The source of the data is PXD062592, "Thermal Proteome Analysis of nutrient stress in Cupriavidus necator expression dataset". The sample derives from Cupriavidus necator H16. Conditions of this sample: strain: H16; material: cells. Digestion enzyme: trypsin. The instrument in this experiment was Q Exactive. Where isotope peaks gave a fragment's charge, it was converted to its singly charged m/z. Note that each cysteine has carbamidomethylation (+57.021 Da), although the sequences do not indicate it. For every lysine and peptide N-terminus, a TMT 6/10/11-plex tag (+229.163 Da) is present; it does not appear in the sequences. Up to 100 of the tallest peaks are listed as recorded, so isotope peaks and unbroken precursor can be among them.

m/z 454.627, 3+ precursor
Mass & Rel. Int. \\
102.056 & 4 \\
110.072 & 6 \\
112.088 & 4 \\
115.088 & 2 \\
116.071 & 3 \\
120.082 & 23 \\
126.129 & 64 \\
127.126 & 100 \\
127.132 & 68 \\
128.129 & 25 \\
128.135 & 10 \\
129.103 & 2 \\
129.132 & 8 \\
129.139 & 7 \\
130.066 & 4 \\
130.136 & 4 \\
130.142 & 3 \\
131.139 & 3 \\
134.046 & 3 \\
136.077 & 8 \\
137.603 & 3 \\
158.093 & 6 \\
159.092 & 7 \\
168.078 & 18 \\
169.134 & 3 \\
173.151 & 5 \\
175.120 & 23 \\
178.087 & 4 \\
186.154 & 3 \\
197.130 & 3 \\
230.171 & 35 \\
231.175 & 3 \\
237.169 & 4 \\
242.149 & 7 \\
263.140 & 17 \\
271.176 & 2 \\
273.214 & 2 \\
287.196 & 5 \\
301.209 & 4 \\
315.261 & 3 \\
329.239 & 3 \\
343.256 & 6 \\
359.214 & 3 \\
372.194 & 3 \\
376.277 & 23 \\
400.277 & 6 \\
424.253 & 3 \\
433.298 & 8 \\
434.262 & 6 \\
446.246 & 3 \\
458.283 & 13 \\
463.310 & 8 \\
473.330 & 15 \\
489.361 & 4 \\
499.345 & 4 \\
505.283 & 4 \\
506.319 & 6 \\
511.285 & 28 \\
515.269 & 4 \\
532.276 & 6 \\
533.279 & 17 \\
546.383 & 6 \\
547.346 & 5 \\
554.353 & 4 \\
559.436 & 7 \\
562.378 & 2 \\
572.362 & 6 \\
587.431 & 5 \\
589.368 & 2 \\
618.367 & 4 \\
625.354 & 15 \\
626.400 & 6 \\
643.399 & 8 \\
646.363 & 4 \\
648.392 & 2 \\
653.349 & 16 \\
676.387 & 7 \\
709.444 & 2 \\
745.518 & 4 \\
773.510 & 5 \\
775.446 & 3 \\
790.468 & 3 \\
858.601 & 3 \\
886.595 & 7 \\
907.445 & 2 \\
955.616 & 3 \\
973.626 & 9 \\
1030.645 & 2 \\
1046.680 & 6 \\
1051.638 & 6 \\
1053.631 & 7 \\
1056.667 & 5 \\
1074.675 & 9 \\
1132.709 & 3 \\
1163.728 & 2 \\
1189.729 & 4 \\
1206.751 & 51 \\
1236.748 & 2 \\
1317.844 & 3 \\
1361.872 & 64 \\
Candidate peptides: {"KWLSTLR": "fairly high"}
Elemental formula: C58[13C]8H110N14[15N]2O14
Monoisotopic mass: 1360.8597 Da
Matched intensity: 51%
Backbone bonds with an ion: 6 of 6
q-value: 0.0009
Neutral mass: 1360.859 Da
Stretches of unproven order: none
Marked peaks:
ion	m/z
y1	175.120
y5	589.368
y5(3+)	197.130
y6	775.446
b1	587.431
b2	773.510
b3	886.595
b4	973.626
b5	1074.675
y1-NH3	158.093
y2-NH3	271.176
b4-H2O	955.616
b5-H2O	1056.667
a1	559.436
a2	745.518
a3	858.601
a5	1046.680
prec	1361.872
imm. R-NH3	112.088
imm. W	159.092
intact tag	230.171
reporter ion	126.129
reporter ion	127.126
reporter ion	127.132
reporter ion	128.129
reporter ion	128.135
reporter ion	129.132
reporter ion	129.139
reporter ion	130.136
reporter ion	130.142
reporter ion	131.139
intact tag M+1	231.175